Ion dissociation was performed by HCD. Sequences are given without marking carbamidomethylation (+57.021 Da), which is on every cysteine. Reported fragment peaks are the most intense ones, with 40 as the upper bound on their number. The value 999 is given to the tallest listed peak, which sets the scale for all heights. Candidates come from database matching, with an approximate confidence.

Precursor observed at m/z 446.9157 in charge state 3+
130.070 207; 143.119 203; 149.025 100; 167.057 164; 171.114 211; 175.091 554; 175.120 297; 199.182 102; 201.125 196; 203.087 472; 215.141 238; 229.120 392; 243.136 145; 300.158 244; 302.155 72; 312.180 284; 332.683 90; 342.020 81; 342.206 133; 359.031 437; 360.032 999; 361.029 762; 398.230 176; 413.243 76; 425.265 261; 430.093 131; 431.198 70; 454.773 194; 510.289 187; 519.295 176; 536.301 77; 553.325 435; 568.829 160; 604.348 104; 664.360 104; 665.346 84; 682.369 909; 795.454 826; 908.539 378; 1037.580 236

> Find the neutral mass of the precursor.
Take the m/z, subtract 1.00728, multiply what remains by 3, and you get 1337.725 Da.

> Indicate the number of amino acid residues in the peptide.
A total of 11 residues.

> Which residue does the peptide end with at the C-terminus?
Residue: arginine (R).

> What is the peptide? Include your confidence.
MAVEIIEQLHR (very high)

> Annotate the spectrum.
y1 +R = 175.12; y2 +H = 312.18; y3 +L = 425.27; y4 +Q = 553.33; y5 +E = 682.37; y6 +I = 795.45; y6^2 = 398.23; y7 +I = 908.54; y7^2 = 454.77; y8 +E = 1037.58; y8^2 = 519.30; y9^2 +V = 568.83; y10^2 +A = 604.35; b2 +MA = 203.09; b3 +V = 302.16; b4 +E = 431.20; y4-NH3 = 536.30; y5-H2O = 664.36; y5-NH3 = 665.35; y5-H2O^2 = 332.68; y8-H2O^2 = 510.29; a2 = 175.09; internal AV-CO = 143.12; internal AV = 171.11; internal VE-CO = 201.13; internal EI-CO = 215.14; internal VE = 229.12; internal EI = 243.14; internal AVE = 300.16; internal VEI = 342.21; internal AVEI = 413.24

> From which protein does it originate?
Probable guanine nucleotide exchange factor MCF2L2 (MCF2L2, Q86YR7), residues 37 to 47.

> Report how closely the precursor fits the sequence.
Calculated m/z: 446.9115; error: +9.5 ppm.

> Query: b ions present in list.
b2, b3 and b4.